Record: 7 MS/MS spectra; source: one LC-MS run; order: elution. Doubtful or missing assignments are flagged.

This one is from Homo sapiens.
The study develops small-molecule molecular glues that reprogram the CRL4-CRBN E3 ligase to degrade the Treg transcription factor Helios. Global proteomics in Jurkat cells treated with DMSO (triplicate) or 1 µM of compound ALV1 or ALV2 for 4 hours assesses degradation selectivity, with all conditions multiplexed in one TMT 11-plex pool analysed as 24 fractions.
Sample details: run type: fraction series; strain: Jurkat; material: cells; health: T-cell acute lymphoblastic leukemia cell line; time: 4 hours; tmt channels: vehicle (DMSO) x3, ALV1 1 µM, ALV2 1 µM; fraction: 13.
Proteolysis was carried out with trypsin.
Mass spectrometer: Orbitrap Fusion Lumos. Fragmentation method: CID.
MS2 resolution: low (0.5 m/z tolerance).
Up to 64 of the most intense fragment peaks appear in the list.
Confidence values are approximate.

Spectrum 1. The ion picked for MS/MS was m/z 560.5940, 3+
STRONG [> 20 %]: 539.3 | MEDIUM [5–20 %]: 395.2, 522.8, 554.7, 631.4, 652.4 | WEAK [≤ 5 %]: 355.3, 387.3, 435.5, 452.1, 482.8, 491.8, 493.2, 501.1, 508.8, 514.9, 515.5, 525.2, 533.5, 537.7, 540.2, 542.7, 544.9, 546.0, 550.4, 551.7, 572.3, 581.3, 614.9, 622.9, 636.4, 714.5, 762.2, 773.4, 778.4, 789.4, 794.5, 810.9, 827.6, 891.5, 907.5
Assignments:
y5	636.4
y6++ +H	387.3
b4	631.4
b5 +M(diox)	794.5
b6 +I	907.5
b7++ +H	522.8
prec-H2O+++	554.7
Potential peptides:
1. (tmt)-TANDM(diox)IHAENM(ox)R - 0.40

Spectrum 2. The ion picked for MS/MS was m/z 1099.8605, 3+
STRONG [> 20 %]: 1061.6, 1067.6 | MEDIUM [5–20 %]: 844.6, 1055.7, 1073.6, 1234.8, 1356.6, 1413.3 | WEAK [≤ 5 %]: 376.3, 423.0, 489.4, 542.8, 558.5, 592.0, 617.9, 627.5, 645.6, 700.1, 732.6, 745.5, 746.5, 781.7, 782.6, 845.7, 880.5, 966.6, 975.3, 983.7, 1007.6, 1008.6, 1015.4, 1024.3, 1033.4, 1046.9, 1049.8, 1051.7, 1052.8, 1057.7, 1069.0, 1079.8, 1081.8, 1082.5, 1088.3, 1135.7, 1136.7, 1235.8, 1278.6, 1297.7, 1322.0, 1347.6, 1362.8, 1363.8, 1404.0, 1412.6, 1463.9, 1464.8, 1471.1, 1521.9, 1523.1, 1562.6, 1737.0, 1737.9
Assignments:
y1 +K(tmt)	376.3
y2 +L	489.4
b5	745.5
b6 +V	844.6
b7 +Y	1007.6
b8 +Q	1135.7
b9 +V	1234.8
b10 +Q	1362.8
b22++	1322.0
y3-H3PO4	558.5
y4-H3PO4	645.6
b23-H3PO4++	1356.6
prec-H3PO4+++	1067.6
b5 13C	746.5
b6 13C	845.7
b7 13C	1008.6
b8 13C	1136.7
b9 13C	1235.8
b10 13C	1363.8
Potential peptides:
1. (tmt)-QATTNVYQVQTGSEYTDTSNHSS(ph)LK(tmt) - 0.65
2. (tmt)-QATTNVYQVQTGSEYTDTSNHS(ph)SLK(tmt) - 0.30
The site of the modification is ambiguous.

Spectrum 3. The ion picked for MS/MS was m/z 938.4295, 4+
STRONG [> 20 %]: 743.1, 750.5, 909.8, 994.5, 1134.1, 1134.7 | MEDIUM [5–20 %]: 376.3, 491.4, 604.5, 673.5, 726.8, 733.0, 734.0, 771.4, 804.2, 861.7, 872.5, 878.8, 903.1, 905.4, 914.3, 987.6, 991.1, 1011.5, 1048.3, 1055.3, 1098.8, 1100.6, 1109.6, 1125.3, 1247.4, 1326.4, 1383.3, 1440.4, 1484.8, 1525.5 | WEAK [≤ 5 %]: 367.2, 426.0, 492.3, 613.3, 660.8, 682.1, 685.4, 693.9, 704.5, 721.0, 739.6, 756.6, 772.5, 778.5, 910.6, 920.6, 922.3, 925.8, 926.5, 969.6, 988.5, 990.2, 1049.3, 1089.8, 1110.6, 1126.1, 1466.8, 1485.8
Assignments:
y1 +K(tmt)	376.3
y2 +D	491.4
y3 +L	604.5
y4 +S(ph)	771.4
y5 +T	872.5
y7 +LD	1100.6
y11	1484.8
y11++	743.1
y12++ +A	778.5
b7++	426.0
b14++	739.6
b20++	1098.8
b21++ +A	1134.1
b23++ +PE	1247.4
b25++ +SA	1326.4
b27++ +LD	1440.4
y4-H3PO4	673.5
y6-H2O	969.6
y11-H2O	1466.8
y11-H3PO4++	693.9
b21-H2O++	1125.3
b29-H3PO4++	1525.5
y6 or b9-NH3	987.6
prec-H3PO4++++	914.3
y2 13C	492.3
y4 13C	772.5
y11 13C	1485.8
Potential peptides:
1. (tmt)-GARPPAAGPGGDEDEDEEDTAPESALDTS(ph)LDK(tmt) - 0.95

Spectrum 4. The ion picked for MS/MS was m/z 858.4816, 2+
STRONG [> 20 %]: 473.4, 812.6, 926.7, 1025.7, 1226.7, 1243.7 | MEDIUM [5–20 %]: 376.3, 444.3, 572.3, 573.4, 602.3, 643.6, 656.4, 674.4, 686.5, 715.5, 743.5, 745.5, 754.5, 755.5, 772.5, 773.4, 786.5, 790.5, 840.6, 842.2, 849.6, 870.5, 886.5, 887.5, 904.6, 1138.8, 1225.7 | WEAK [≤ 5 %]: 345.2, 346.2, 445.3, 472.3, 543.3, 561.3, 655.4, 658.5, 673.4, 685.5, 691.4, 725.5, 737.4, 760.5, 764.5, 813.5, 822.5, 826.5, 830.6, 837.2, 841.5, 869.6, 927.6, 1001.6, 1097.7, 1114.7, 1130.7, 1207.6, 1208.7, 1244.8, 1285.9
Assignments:
y1 +K(tmt)	376.3
y2 +P	473.4
y3 +E	602.3
y4 +L	715.5
y5 +P	812.6
y6 +N	926.7
y7 +V	1025.7
y8 +L	1138.8
y9 +F	1285.9
y12++ +AGN	764.5
b7	691.4
b8 +V	790.5
b9 +N	904.6
b10 +P	1001.6
b11 +L	1114.7
b12 +E	1243.7
b6-NH3	561.3
b7-H2O	673.4
b7-NH3	674.4
b8-H2O	772.5
b8-NH3	773.4
b9-H2O	886.5
b9-NH3	887.5
b11-NH3	1097.7
b12-H2O	1225.7
b12-NH3	1226.7
prec-H2O++	849.6
y5 13C	813.5
y6 13C	927.6
b12 13C	1244.8
Potential peptides:
1. STAGNFLVNPLEPK(tmt) - 0.99

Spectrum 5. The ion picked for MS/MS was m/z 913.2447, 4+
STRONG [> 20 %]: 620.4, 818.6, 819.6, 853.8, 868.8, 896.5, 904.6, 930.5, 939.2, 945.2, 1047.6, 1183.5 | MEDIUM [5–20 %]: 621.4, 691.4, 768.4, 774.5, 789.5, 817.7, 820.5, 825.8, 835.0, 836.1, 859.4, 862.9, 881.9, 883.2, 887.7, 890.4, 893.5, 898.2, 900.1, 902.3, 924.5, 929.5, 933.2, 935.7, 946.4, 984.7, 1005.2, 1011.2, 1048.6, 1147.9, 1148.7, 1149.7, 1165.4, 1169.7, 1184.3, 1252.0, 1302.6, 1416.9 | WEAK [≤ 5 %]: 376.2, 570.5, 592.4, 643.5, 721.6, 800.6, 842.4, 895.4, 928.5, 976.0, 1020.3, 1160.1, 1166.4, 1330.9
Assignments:
y1 +K(tmt)	376.2
y3 +PF	620.4
y4 +T	721.6
y5 +P	818.6
y8 +TTQ	1148.7
y9++ +H	643.5
y19+++	774.5
b3 +(tmt)-TNF	592.4
b4 +V	691.4
b16++	984.7
b19++ +PTQ	1147.9
b20++ +A	1183.5
b21++ +H	1252.0
b21+++	835.0
b23+++ +TT	902.3
b26+++ +QPT	1011.2
y5-H2O	800.6
y6-NH3	929.5
y15-H2O++	933.2
y22+++ or b22+++	868.8
b7 or y7	1047.6
y3 13C	621.4
y8 13C	1149.7
Potential peptides:
1. (tmt)-TNFVQPMPGEGLR(me)PSLPTQAHTTQPTPFK(tmt) - 0.75

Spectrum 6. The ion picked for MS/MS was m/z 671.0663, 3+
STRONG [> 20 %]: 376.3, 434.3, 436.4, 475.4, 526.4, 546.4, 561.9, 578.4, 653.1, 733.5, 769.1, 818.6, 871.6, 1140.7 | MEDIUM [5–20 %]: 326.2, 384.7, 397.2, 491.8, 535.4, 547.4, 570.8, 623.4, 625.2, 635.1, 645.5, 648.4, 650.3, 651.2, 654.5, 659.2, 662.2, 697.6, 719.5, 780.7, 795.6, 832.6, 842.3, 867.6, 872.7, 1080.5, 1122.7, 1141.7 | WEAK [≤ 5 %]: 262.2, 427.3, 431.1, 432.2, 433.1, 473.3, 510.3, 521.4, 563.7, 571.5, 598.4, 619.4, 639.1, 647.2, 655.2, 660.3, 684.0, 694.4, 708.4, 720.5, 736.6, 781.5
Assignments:
y1 +K(tmt)	376.3
y2 +V	475.4
y3 +A	546.4
y4 +V	645.5
y6 +PE	871.6
y6++	436.4
b4	598.4
b5 +V	697.6
b7 +AV	867.6
b7++	434.3
b9++ +DS	535.4
b10 +A	1140.7
b10++	570.8
b11++ +P	619.4
b12++ +E	684.0
b13++ +V	733.5
b14++ +A	769.1
b15++ +V	818.6
b9-H2O++	526.4
b10-H2O	1122.7
b10-H2O++	561.9
y3 13C	547.4
y6 13C	872.7
b10 13C	1141.7
Potential peptides:
1. (tmt)-PSLAVAVDSAPEVAVK(tmt) - 0.99

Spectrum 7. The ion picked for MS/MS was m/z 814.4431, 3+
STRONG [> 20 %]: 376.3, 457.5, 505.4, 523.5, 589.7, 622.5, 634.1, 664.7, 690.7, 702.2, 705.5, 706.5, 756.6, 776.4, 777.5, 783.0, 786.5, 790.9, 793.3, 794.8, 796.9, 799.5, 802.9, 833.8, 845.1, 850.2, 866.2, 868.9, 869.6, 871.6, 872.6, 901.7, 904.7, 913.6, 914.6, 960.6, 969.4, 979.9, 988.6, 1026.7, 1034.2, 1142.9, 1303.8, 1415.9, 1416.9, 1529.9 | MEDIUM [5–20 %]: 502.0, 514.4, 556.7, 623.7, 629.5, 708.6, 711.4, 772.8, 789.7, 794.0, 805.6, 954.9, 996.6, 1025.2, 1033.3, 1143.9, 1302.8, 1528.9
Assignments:
y1 +K(tmt)	376.3
y2 +E	505.4
y4 +AE	705.5
y5 +A	776.4
y6 +H	913.6
y6++	457.5
y7 +I	1026.7
y15+++	634.1
b5	756.6
b6 +D	871.6
b7++ +M	502.0
b10 +QS(fo)G	1302.8
b11 +I	1415.9
b11++	708.6
b12 +I	1528.9
b13++ +H	833.8
b14++ +A	868.9
b15++ +A	904.7
b16++ +E	969.4
y11-H2O++	711.4
a3	514.4
y4 13C	706.5
b6 13C	872.6
b11 13C	1416.9
Potential peptides:
1. (tmt)-LQATLDMQS(fo)GIIHAAEEK(tmt) - 0.75